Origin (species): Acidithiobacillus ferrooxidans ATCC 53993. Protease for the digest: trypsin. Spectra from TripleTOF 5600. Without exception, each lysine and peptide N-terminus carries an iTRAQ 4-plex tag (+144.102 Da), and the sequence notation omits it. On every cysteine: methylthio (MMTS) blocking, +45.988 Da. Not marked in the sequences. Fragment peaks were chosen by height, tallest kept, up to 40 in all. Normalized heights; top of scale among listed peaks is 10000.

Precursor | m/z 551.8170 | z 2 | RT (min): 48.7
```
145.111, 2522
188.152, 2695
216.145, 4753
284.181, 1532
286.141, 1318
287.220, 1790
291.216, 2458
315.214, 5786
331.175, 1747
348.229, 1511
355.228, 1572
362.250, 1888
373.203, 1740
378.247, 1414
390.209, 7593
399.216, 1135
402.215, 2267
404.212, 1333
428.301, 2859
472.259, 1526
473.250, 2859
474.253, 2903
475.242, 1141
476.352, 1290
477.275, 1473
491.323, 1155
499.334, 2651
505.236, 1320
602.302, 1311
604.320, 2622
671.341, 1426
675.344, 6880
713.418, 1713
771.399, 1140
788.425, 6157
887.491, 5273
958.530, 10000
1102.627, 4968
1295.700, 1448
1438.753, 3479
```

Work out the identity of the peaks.
y4 390.209; y7 675.344; y8 788.425; b2 315.214; y9 887.491; parent 1102.627; b1 216.145; b3 428.301; a1 188.152; b4 499.334; whole tag 145.111; a2 287.220; y5 505.236; internal-AVD 286.141; y8-NH3 771.399

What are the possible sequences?
AVIAVDASGR
Confidence in the match: 99%

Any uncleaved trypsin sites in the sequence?
Zero.

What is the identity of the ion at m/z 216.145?
m/z 216.145 is due to b1, that is, the first residue (A), charge 1+.

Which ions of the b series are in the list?
b1, b2, b3 and b4.

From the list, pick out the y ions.
y4, y5, y7, y8 and y9.